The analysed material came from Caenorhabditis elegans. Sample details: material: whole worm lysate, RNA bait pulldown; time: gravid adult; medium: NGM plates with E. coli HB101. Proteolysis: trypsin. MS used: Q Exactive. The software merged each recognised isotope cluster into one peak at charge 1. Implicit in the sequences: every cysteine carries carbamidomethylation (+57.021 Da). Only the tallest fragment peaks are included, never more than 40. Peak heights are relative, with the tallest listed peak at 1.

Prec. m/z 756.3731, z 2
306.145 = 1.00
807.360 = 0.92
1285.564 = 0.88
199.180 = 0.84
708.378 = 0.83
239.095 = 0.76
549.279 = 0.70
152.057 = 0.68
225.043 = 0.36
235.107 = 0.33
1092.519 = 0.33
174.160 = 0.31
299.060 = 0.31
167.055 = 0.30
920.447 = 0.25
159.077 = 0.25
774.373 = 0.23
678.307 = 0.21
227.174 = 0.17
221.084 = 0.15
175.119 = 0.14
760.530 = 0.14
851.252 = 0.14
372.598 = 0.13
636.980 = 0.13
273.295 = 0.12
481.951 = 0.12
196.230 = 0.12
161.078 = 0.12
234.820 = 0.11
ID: LLSDYIEEPNYR
P(correct): 90%
Modified residues: none
Molecular formula: C68H102N16O23
Mass error: +0.8 ppm
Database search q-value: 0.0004
Precursor neutral mass: 1510.732 Da
Peak annotations:
175.119: y1
199.180: a2
227.174: b2
549.279: y4
807.360: y6
920.447: y7
1285.564: y10